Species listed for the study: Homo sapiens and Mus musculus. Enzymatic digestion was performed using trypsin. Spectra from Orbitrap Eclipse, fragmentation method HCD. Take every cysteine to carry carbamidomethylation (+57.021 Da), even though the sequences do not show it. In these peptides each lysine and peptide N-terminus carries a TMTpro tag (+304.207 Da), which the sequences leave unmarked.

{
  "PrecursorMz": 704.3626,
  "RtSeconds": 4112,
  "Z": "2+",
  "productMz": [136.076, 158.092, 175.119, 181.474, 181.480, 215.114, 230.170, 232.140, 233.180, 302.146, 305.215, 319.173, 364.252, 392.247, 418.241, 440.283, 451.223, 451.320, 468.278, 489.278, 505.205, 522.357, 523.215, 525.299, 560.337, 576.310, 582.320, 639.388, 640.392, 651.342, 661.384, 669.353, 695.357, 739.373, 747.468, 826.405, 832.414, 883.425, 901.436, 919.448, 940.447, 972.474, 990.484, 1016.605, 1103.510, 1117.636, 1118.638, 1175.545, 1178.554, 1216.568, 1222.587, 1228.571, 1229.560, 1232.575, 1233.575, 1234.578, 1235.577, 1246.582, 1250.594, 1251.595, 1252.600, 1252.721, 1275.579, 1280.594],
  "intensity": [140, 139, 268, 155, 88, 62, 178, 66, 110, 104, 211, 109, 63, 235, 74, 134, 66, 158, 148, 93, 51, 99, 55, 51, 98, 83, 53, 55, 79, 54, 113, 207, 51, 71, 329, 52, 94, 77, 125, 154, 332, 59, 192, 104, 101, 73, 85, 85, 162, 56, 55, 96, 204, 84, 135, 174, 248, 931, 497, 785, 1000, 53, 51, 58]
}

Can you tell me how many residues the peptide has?
Number of residues: 11.

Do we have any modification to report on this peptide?
No, none.

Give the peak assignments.
940.45	y10
175.12	y1
305.22	tag ion
669.35	b4
990.48	b7
919.45	b6
468.28	b1
136.08	immonium Y
158.09	y1-17
440.28	a1
901.44	b6-18
319.17	y3
302.15	y3-17
832.41	b5
489.28	y5
576.31	y6
883.43	y9
418.24	y4
739.37	y7
232.14	y2
215.11	y2-17
972.47	b7-18
651.34	b4-18
582.32	b3
826.41	y8
695.36	parent-18^2
525.30	b2

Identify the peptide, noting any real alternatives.
YGGSYSAVSGR
How sure: 0.99

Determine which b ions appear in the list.
b1, b2, b3, b4, b5, b6 and b7.

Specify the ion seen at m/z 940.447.
m/z 940.447 is labelled y10, which refers to the last 10 residues (GGSYSAVSGR), charge 1+.

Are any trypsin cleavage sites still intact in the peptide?
None present.